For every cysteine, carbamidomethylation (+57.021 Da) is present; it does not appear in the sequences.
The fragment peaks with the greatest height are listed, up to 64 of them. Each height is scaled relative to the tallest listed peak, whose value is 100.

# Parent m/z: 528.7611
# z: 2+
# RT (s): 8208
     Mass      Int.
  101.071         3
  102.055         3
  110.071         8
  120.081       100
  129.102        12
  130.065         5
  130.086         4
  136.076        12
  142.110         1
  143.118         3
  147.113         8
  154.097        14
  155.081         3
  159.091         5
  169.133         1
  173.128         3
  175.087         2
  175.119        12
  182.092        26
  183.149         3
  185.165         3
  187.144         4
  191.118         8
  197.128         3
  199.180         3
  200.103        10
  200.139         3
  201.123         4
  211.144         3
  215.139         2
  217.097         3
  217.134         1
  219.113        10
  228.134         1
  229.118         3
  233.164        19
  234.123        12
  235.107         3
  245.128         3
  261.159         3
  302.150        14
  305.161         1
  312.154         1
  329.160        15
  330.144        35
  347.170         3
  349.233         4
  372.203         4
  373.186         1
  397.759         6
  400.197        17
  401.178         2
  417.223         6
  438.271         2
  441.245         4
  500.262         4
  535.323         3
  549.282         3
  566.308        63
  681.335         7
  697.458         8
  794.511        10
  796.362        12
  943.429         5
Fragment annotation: 120.081 imm F, 566.308 y4, 233.164 a2, 175.119 y1, 796.362 y6, 681.335 y5, 943.429 y7, 261.159 b2, 549.282 y4-NH3, 245.128 PF internal, 305.161 y2-NH3, 217.134 PF-CO internal
Putative peptide: LFN(deam)DPFFR
Reliability: 99%
Modifications: deamidation on N3; Formula: C52H69N11O13; Monoisotopic mass: 1055.5076 Da; Matched intensity: 41%; Backbone bonds with an ion: 5 of 7; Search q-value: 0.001; Precursor neutral mass: 1055.508 Da

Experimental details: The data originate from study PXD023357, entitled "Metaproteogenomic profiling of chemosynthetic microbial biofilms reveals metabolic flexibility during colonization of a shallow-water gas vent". Sample details: organism: microbial mat metagenome (Epsilon- and Gammaproteobacteria); material: filamentous microbial biofilm; setting: shallow-water marine gas vent, about 3 m depth; extract: total protein, Laemmli buffer and urea, in-gel trypsin digest; method: label-free nanoLC-MS/MS, C18, Q Exactive HF, data-dependent acquisition. Protein cleavage by trypsin.